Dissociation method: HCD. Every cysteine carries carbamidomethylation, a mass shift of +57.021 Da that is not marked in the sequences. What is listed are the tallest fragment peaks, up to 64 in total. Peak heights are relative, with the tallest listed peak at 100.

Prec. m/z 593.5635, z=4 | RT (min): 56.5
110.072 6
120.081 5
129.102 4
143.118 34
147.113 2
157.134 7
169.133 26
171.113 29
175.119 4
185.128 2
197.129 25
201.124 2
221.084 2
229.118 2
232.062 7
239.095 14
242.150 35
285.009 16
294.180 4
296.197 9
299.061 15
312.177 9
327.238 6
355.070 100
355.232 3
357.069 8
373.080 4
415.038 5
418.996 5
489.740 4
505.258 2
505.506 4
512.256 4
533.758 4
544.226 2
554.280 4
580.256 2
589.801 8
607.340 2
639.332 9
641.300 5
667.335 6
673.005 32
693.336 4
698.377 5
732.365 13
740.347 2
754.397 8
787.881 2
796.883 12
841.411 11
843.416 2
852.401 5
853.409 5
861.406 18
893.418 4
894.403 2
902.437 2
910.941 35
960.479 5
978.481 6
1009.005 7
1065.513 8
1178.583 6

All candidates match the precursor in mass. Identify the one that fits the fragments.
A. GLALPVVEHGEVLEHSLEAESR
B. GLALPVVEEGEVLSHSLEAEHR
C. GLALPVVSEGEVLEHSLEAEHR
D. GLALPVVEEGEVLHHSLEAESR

It is B, GLALPVVEEGEVLSHSLEAEHR. Ion types: b and y; matched: 10 for A, 21 for B, 16 for C and 15 for D.

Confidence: near certain
Peaks accounted for:
imm H 110.07
a2 143.12
LA-CO internal 157.13
PV-CO internal 169.13
b2 171.11
y1 175.12
LA internal 185.13
PV internal 197.13
LS internal 201.12
VE internal 229.12
b3 242.15
PVV internal 296.20
y2 312.18
a4 327.24
b4 355.23
y8++ 489.74
y4 512.26
PVVEE internal 554.28
y10++ 589.80
y11++ 639.33
y5 641.30
y18+++ 673.01
y13++ 732.37
y14-H2O++ 787.88
y14++ 796.88
y7 841.41
y15-H2O++ 852.40
y15++ 861.41
y16-NH3++ 902.44
y16++ 910.94
y17++ 960.48
y8 978.48
y18++ 1009.01
y9 1065.51
y10 1178.58